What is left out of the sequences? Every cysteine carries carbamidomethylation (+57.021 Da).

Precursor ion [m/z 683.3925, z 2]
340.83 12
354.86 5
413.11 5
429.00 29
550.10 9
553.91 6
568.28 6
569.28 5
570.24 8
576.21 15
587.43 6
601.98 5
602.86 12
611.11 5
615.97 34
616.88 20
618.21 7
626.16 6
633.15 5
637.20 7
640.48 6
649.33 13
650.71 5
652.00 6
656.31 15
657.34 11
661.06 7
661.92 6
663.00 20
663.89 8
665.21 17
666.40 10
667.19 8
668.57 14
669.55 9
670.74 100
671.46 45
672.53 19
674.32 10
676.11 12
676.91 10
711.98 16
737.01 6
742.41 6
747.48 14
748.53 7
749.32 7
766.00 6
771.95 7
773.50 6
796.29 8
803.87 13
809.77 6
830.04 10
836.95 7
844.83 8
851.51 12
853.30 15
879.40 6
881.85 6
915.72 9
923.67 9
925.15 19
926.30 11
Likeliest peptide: LTLLEFVDFLR, probability 90%
Observed mass: 1364.770 Da
Residues the ladder does not order: L1-E5, D8-R11
Fragment matches: 550.10 [y4] | 570.24 [b5] | 649.33 [y5] | 674.32 [parent-H2O^2+] | 796.29 [y6]

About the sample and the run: Digestion: trypsin. The spectra were recorded with CID fragmentation. Fragment m/z values are accurate only to about 0.5.